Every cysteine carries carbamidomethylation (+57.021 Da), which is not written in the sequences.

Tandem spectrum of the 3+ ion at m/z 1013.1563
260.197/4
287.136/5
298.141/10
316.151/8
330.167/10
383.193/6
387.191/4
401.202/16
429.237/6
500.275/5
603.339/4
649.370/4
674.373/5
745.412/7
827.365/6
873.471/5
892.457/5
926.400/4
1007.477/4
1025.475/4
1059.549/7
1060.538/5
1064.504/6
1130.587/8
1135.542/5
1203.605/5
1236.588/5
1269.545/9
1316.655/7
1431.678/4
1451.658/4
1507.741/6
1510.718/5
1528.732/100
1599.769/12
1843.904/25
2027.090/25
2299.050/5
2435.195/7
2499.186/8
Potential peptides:
#1 ANTFAEDGLYLPTHTGLTAGDQDFVIDR, probability 90%
PTMs: none
Formula: C134H201N35O46
Precursor mass error: +0.2 ppm
Bonds covered: 8 of 27
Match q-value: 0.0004
Taxon: Streptomyces rimosus
Observed mass: 3036.447 Da
Peak labels: {"649.370": "y5+", "892.457": "y7+", "1007.477": "y8+", "1064.504": "y9+", "1135.542": "y10+", "1236.588": "y11+", "1507.741": "y14+", "287.136": "b3+"}

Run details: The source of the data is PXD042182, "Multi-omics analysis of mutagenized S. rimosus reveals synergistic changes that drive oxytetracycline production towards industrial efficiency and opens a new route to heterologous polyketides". Sample origin: Streptomyces rimosus subsp. rimosus. Experimental condition: material: cells. The proteins underwent trypsin digestion. Instrument: Q Exactive HF. The peak lists were processed by MaxQuant, which moves fragments of known charge to their 1+ m/z.